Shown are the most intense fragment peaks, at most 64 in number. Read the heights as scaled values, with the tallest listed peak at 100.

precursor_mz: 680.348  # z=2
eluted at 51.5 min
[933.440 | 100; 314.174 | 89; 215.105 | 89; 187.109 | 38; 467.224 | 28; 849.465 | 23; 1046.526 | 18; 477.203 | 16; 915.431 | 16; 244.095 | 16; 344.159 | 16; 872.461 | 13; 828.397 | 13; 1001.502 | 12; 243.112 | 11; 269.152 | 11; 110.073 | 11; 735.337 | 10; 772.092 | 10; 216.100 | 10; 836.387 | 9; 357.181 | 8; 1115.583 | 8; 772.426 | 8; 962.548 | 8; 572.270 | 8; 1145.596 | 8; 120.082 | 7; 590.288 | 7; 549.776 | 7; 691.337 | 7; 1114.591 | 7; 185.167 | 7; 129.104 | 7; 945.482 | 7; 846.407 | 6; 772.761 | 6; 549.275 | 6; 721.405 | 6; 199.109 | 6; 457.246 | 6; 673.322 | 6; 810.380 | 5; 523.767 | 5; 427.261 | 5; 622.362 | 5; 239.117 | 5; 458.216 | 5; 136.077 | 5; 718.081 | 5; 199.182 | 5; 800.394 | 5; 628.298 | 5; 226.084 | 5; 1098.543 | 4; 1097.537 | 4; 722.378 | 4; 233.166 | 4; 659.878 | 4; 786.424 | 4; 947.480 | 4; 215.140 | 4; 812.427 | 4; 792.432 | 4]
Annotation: y8 (933.440), b3 (314.174), b2 (215.105), a2 (187.109), y8++ (467.224), y9 (1046.526), internal-PTYD (477.203), y8-H2O (915.431), y3 (344.159), y2 (243.112), Imm-H (110.073), y6 (735.337), y7 (836.387), y5 (572.270), y10 (1145.596), internal-PTYDI (590.288), internal-PTYDIT (691.337), internal-PT (199.109), y4 (457.246), y9++ (523.767), b4 (427.261), internal-TH (239.117), y8-H2O++ (458.216), Imm-Y (136.077), internal-IT (215.140)
Interpretation: DVVLPTYDITHS [99%]
Formula: C61H94N14O21 | Monoisotopic mass: 1358.6718 Da | Bond coverage: 9 of 11 | Source protein: Protein O-glucosyltransferase 3 (POGLUT3, Q7Z4H8) | Protein's organism: Homo sapiens | Precursor neutral mass: 1358.681 Da | Residues whose order the peaks leave open: D1-V2, H11-S12

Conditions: The sample derives from Homo sapiens. Acquired with HCD fragmentation.